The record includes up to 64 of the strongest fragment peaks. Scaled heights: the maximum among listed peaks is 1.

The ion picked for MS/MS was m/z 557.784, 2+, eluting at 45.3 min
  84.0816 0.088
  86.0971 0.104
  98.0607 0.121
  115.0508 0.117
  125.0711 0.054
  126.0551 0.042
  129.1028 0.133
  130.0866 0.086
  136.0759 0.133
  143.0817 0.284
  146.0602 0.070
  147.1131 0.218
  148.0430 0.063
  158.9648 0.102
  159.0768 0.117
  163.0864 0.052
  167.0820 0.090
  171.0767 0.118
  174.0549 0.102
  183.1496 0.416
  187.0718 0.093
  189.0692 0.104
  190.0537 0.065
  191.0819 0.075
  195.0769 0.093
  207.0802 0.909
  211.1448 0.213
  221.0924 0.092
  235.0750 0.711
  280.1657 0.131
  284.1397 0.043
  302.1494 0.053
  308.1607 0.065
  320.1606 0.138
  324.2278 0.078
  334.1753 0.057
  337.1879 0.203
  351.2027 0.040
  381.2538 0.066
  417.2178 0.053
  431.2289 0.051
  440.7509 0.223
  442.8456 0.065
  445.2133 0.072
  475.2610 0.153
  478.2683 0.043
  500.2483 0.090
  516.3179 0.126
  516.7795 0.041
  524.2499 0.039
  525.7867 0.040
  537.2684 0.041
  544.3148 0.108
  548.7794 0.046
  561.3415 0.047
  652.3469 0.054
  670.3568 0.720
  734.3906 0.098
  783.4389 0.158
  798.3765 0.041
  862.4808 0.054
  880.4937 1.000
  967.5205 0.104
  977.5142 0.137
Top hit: M[+15.9949]SPILGYW[+3.9949]K [90%]
Monoisotopic mass: 1113.5529 Da | Share of listed intensity explained: 71% | Backbone bonds with an ion: 7 of 8 | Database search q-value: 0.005 | Neutral mass: 1113.553 Da
Identified fragments: 880.49 y7; 207.08 a2; 670.36 y5; 235.08 b2; 183.15 internal PI-CO; 440.75 y7²⁺; 147.11 y1; 211.14 internal PI; 337.19 y2; 783.44 y6; 475.26 y8-H2O²⁺; 320.16 y2-NH3; 129.10 y1-H2O; 136.08 Imm-Y; 171.08 b2-CH4SO; 544.31 internal PILGY; 967.52 y8; 86.10 Imm-L/I; 734.39 internal PILGYW[+3.9949]; 221.09 internal GY; 500.25 y3; 84.08 Imm-K-NH3; 130.09 y1-NH3; 324.23 internal PIL; 445.21 b4; 334.18 internal LGY; 417.22 a4; 548.78 precursor-H2O²⁺; 525.79 precursor-CH4SO²⁺; 524.25 internal LGYW[+3.9949]

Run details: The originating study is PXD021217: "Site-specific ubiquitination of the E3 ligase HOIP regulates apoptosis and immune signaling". Origin (species): Homo sapiens. Sample details: strain: HEK293T; material: cells; extract: GST-linear TUBE pulldown, in-gel tryptic digest. The digesting enzyme was trypsin. The instrument in this experiment was Q Exactive; ions were fragmented by HCD.